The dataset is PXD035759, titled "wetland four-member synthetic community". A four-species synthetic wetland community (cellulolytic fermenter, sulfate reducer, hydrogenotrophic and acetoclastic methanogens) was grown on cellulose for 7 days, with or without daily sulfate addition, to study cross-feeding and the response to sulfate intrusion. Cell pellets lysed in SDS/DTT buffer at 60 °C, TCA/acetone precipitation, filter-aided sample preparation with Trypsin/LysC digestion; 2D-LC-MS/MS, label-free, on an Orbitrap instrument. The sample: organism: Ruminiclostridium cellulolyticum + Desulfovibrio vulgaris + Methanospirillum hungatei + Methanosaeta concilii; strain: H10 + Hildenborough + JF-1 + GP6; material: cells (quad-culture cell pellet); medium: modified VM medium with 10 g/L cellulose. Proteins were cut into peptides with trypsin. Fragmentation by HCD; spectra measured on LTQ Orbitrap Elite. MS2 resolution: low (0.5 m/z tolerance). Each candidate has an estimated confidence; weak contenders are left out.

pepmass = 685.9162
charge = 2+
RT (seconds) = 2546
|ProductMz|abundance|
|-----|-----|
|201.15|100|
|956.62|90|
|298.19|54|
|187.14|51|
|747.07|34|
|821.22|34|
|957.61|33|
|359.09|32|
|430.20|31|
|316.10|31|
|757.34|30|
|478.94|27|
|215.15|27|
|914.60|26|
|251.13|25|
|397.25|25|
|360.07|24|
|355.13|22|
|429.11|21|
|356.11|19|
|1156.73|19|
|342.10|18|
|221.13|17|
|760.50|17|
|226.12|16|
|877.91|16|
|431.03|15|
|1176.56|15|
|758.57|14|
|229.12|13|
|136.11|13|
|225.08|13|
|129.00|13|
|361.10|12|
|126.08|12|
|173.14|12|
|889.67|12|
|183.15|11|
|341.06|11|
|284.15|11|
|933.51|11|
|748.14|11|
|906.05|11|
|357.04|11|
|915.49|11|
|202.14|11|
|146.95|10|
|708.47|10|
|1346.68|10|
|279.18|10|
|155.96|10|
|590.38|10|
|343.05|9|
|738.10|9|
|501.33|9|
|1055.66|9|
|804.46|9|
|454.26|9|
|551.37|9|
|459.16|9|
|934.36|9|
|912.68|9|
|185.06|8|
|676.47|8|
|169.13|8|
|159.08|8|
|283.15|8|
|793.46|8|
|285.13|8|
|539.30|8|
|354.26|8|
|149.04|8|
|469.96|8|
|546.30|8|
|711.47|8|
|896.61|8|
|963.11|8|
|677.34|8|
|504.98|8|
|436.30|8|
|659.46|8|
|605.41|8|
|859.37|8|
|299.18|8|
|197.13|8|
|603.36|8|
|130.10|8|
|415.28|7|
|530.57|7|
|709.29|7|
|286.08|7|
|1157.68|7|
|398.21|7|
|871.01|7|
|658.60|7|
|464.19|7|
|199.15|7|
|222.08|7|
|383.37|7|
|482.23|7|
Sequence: TITVPVTLSNVVK
Reliability: almost certain, 98%
Theoretical neutral mass: 1369.8181 Da | Precursor error: -0.2 ppm | Bond coverage: 8 of 12 | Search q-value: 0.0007 | Source protein: Cellulosome anchoring protein cohesin region (Ccel_0728, B8I7V0) | Organism: Ruminiclostridium cellulolyticum | Neutral mass: 1369.818 Da
Annotated peaks: 956.62 [y9] | 298.19 [b3-H2O] | 187.14 [a2] | 957.61 [y9 isotope] | 430.20 [y8++] | 316.10 [b3] | 478.94 [y9++] | 215.15 [b2] | 397.25 [b4-H2O] | 1156.73 [y11] | 760.50 [y7] | 1055.66 [y10] | 912.68 [b9] | 469.96 [y9-H2O++] | 546.30 [y5] | 659.46 [y6] | 197.13 [b2-H2O] | 415.28 [b4] | 1157.68 [y11 isotope] | 398.21 [b4-H2O isotope]